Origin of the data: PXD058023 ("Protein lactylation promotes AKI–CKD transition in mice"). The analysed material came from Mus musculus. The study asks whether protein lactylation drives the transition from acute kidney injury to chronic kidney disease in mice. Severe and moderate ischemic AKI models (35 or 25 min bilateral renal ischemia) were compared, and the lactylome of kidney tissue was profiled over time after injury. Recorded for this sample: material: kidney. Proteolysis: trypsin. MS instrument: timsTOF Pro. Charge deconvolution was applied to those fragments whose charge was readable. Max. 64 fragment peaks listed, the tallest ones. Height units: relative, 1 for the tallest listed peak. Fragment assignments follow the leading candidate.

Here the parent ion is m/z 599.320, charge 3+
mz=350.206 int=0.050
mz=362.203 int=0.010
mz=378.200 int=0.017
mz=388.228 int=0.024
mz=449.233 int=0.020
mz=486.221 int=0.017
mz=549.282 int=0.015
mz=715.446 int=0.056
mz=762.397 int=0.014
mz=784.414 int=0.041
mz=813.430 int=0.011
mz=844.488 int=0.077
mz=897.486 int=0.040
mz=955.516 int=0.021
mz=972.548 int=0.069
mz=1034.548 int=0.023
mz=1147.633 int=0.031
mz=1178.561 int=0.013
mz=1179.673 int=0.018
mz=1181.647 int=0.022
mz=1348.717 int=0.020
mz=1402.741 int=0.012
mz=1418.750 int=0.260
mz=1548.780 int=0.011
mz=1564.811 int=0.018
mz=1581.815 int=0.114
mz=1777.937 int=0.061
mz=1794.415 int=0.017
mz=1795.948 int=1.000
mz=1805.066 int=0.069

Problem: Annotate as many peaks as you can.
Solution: 362.203 [y3 +NTK] | 784.414 [y6 +VHW] | 897.486 [y7 +L] | 1034.548 [y8 +H] | 1147.633 [y9 +L] | 1418.750 [y12 +AAE] | 1581.815 [y13 +Y] | 378.200 [b2 +K[hydroxyisobutyryl]Y] | 449.233 [b3 +A] | 762.397 [b6 +AEL] | 1548.780 [b12] | 1564.811 [y13-NH3] | 350.206 [a2] | 1795.948 [parent]

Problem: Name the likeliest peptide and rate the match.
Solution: K[hydroxyisobutyryl]YAAELHLVHWNTK - 0.90

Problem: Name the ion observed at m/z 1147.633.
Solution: m/z 1147.633 represents y9, namely the last 9 residues (LHLVHWNTK), charge 1+.